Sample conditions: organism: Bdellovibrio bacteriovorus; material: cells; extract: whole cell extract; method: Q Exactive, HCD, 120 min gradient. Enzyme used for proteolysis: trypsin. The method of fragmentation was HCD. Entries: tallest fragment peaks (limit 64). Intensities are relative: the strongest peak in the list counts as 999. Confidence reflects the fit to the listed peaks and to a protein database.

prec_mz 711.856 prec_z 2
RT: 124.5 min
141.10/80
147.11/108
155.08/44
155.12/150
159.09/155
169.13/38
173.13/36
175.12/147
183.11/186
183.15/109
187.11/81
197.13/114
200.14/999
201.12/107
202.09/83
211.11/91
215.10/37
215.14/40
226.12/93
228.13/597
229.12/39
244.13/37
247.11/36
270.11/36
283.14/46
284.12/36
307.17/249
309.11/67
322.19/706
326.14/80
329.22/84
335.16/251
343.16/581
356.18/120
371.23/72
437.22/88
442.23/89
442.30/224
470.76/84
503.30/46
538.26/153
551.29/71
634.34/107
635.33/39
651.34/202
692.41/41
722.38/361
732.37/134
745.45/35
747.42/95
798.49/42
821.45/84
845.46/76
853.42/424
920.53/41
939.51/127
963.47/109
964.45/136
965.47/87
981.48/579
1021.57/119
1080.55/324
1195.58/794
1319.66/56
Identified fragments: y(1) at 175.12; y(2) at 322.19; y(3) at 437.22; y(4) at 538.26; y(5) at 651.34; y(6) at 722.38; y(7) at 853.42; y(8) at 981.48; y(9) at 1080.55; y(10) at 1195.58; b(2) at 228.13; b(3) at 343.16; b(4) at 442.23; y(8)-H2O at 963.47; y(8)-NH3 at 964.45; b(2)-NH3 at 211.11; b(3)-NH3 at 326.14; a(2) at 200.14; int(DV-CO) at 187.11; int(LT-H2O) at 197.13; int(ID-CO) at 201.12; int(DV) at 215.10; int(LT) at 215.14; int(ID) at 229.12
Interpretation: NIDVQMALTDFR (99%)
Modified residues: none
Theoretical neutral mass: 1421.6973 Da
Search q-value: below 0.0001
Species: Bdellovibrio bacteriovorus
Observed mass: 1421.697 Da